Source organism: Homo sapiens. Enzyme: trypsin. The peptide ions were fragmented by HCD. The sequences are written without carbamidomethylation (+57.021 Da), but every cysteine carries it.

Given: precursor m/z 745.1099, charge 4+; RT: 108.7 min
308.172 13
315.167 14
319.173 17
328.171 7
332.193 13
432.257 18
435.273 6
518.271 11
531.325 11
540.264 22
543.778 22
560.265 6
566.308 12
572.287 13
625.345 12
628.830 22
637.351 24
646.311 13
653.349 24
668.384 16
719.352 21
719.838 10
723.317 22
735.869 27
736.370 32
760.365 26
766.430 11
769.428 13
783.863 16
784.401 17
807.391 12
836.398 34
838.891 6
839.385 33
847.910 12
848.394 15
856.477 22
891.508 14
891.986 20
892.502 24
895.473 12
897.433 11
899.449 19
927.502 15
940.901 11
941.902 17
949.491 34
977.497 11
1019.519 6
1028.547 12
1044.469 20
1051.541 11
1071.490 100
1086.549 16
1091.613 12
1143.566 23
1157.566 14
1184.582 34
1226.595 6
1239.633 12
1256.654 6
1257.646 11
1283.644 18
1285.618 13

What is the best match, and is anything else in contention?
RYFVAFDGDLVQEFDM(+15.99)TSATHVLGSR
Chance of being right: 99%

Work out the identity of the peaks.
{"y3": 319.173, "y4": 432.257, "y5": 531.325, "b4": 566.308, "b5": 637.351, "y6": 668.384, "y13++": 719.352, "y7": 769.428, "y14++": 783.863, "b6": 784.401, "y15-H2O++": 838.891, "y15-NH3++": 839.385, "y15++": 847.910, "y16++": 897.433, "b7": 899.449, "y9": 927.502, "y10": 1028.547, "b9": 1071.490, "y11-H2O": 1157.566, "b10": 1184.582, "b11": 1283.644}

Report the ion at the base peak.
m/z 1071.490 represents b9, namely the first 9 residues (RYFVAFDGD), charge 1+.

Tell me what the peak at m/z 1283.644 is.
m/z: 1283.644 | Ion: b11 | Description: the first 11 residues (RYFVAFDGDLV), charge 1+